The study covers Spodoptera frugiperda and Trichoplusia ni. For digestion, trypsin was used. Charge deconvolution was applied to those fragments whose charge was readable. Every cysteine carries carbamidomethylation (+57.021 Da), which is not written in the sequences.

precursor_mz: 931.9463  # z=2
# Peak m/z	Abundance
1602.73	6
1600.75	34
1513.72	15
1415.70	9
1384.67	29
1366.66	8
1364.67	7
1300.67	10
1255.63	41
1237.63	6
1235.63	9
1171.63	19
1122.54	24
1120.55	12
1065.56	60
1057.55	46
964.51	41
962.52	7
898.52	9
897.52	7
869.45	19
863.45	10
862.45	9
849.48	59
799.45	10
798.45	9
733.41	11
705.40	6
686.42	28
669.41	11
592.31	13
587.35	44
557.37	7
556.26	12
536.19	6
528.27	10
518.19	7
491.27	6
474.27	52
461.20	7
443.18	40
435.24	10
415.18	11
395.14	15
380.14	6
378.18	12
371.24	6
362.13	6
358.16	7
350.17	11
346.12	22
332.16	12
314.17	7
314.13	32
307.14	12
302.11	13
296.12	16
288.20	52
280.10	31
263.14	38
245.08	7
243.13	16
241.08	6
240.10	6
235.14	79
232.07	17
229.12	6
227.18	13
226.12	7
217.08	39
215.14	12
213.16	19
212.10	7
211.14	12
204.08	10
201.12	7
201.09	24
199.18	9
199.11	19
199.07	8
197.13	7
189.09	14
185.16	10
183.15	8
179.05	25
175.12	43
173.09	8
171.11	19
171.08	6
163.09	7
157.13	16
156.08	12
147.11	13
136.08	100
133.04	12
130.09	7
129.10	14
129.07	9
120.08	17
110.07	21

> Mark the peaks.
imm. Y = 136.08, int. IG = 171.11, y1 = 175.12, int. VI-CO = 185.16, int. SE-CO = 189.09, int. SE-H2O = 199.07, int. VI = 213.16, int. EL-CO = 215.14, int. SE = 217.08, a2 = 235.14, int. EL = 243.13, b2 = 263.14, y2 = 288.20, b3-H2O = 332.16, int. SEE = 346.12, b3 = 350.17, int. YSE-H2O = 362.13, int. YSE = 380.14, b4-H2O = 461.20, y4 = 474.27, y5 = 587.35, y6 = 686.42, y7 = 849.48, y8 = 964.51, y9 = 1065.56, y10-H2O = 1237.63, y10 = 1255.63, y11-H2O = 1366.66, y11 = 1384.67, y12 = 1513.72, y13 = 1600.75

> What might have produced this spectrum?
- VYSEEW[+3.9949]TDYVIGELR - 0.90